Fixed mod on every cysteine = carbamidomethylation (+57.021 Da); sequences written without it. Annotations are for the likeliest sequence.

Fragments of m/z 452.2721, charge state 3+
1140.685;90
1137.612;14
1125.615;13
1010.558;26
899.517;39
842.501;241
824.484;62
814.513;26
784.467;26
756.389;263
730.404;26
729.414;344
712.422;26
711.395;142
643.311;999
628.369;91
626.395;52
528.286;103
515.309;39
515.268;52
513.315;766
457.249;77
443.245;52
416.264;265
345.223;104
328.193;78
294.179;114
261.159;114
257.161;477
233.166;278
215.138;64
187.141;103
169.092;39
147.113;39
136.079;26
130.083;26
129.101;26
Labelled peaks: 345.223 [y3 +LGR] | 416.264 [y4 +A] | 513.315 [y5 +P] | 257.161 [y5++] | 626.395 [y6 +L] | 784.467 [y8 +AS] | 1140.685 [y11 +LKD] | 215.138 [b2 +TI] | 729.414 [b7] | 842.501 [b8 +L] | 328.193 [y3-NH3] | 1010.558 [y10-NH3] | 711.395 [b7-H2O] | 824.484 [b8-H2O] | 187.141 [a2]
Sequence: TILKDASLPALGR
Posterior probability: 0.99
Calculated monoisotopic mass: 1353.7980 Da
Mass error: -2.6 ppm
Intensity explained: 53%
Bond coverage: 6 of 12
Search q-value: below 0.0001
Stretches of unproven order: T1-I2, L3-D5, A6-S7, L11-R13

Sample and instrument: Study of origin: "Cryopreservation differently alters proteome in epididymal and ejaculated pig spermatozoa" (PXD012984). Sample: Sus scrofa domesticus. Proteins were digested with trypsin. The instrument was TripleTOF 5600.